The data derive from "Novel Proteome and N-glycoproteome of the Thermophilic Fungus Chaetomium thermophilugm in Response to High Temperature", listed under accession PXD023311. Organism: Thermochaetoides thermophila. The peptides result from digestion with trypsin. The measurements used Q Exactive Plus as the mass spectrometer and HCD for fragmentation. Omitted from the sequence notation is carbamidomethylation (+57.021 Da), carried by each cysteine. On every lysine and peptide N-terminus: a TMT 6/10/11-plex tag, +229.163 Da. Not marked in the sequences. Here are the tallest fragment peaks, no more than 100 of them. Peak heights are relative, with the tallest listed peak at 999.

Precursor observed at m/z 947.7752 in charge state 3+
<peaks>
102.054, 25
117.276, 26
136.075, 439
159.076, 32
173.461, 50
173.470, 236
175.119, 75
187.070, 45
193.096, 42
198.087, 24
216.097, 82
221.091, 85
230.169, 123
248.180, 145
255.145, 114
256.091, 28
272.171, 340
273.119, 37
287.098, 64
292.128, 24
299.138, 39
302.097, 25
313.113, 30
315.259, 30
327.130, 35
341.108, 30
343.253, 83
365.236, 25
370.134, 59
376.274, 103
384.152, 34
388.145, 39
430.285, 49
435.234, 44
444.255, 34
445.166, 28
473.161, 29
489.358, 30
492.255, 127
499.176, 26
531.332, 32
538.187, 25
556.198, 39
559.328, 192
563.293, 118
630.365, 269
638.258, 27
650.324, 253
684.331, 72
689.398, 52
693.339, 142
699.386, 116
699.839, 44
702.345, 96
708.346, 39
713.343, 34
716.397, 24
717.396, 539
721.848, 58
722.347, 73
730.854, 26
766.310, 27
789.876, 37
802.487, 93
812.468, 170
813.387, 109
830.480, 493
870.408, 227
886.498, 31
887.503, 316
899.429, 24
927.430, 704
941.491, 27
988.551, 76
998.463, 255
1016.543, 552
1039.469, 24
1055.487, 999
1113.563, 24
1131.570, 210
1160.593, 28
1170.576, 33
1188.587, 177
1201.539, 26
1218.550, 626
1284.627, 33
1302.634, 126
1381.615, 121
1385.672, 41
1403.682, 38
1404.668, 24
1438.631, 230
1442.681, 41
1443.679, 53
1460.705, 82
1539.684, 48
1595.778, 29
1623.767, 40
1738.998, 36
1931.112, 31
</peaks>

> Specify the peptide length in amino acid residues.
Residues: 26.

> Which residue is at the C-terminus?
That is arginine (R).

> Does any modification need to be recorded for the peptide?
Yes, namely deamidation on N9.

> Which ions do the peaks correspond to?
y1 (175.119); y2 (272.171); y3 (435.234); y4 (492.255); y5 (563.293); y6 (650.324); y7 (813.387); y8 (870.408); y9 (927.430); y10 (998.463); y11 (1055.487); y12 (1218.550); y13 (1381.615); y14 (1438.631); y15 (1539.684); b1 (343.253); b2 (430.285); b3 (559.328); b4 (630.365); b5 (717.396); b6 (830.480); b7 (887.503); b8 (1016.543); b9 (1131.570); b10 (1188.587); b11 (1302.634); b12 (1403.682); b13 (1460.705); b14 (1623.767); y2-NH3 (255.145); b5-H2O (699.386); b6-H2O (812.468); b9-H2O (1113.563); b10-H2O (1170.576); b11-H2O (1284.627); b12-H2O (1385.672); b13-H2O (1442.681); b13-NH3 (1443.679); a1 (315.259); a3 (531.332); a5 (689.398); a6 (802.487); a8 (988.551); a10 (1160.593); a14 (1595.778); int(AS) (159.076); int(GE) (187.070); int(GY-CO) (193.096); int(NT-H2O) (198.087); int(NT) (216.097); int(GY) (221.091); int(GNT) (273.119); int(N(+0.98)GN) (287.098); int(YGA) (292.128); int(GEN(+0.98)) (302.097); int(GYY) (384.152); int(N(+0.98)GNT) (388.145); imm(E) (102.054); imm(Y) (136.075); cleaved tag (230.169)

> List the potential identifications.
1. LSEASLGEN(+0.98)GNTGYYGAGGYSAGYPR | confident, 99%

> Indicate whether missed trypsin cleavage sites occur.
Zero missed sites.

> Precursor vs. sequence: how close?
Theoretical m/z 947.7770; mass error -1.9 ppm.

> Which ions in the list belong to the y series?
y1, y2, y3, y4, y5, y6, y7, y8, y9, y10, y11, y12, y13, y14 and y15.

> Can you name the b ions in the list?
b1, b2, b3, b4, b5, b6, b7, b8, b9, b10, b11, b12, b13 and b14.